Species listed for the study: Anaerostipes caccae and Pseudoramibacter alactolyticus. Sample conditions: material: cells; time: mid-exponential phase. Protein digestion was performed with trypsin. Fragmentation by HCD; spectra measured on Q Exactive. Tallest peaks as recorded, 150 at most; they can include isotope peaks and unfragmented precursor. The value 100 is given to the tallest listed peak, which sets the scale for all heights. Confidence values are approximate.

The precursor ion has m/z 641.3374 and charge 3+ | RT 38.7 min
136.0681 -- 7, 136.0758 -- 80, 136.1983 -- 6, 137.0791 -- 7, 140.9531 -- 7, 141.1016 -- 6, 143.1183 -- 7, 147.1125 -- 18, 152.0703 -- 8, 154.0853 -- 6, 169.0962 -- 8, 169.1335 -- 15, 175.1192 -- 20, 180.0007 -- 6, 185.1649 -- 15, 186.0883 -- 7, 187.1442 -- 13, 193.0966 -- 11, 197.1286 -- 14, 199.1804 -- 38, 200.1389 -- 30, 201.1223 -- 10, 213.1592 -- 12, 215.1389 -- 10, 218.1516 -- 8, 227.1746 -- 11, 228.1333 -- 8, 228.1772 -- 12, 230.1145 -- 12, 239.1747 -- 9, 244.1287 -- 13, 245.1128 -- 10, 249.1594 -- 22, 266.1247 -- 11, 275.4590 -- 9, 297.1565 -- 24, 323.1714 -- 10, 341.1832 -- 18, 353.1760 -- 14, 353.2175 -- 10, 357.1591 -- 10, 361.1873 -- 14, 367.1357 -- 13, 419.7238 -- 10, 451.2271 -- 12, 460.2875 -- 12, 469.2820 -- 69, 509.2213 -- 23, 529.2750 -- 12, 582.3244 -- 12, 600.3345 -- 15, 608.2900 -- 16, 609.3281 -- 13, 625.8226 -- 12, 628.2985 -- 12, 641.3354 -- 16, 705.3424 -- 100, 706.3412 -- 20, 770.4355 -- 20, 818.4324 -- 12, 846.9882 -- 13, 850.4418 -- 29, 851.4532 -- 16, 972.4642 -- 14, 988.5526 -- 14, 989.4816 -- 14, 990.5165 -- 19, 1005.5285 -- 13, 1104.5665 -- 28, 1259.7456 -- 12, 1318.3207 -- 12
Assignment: KQLTELGYGNLPVC(+57.02)MAK (confident)
Monoisotopic mass: 1920.9801 Da
Mass error: +5.3 ppm
Matched intensity: 43%
Bonds covered: 10 of 16
Measured neutral mass: 1920.990 Da
Stretches of unproven order: K1-E5, L6-G7, C14-M15
Annotated peaks:
136.0758: imm. Y
137.0791: imm. Y 13C
147.1125: y(1)
200.1389: y(2)-H2O
201.1223: y(2)-NH3
218.1516: y(2)
353.1760: y(6)²⁺
353.2175: b(3)-NH3
357.1591: int. PVC(+57.02)
509.2213: y(4)
582.3244: b(5)-H2O
600.3345: b(5)
608.2900: y(5)
609.3281: b(11)²⁺
641.3354: precursor³⁺
705.3424: y(6)
706.3412: y(6) 13C
770.4355: b(7)
818.4324: y(7)
972.4642: y(9)-NH3
989.4816: y(9)
990.5165: b(9)
1104.5665: b(10)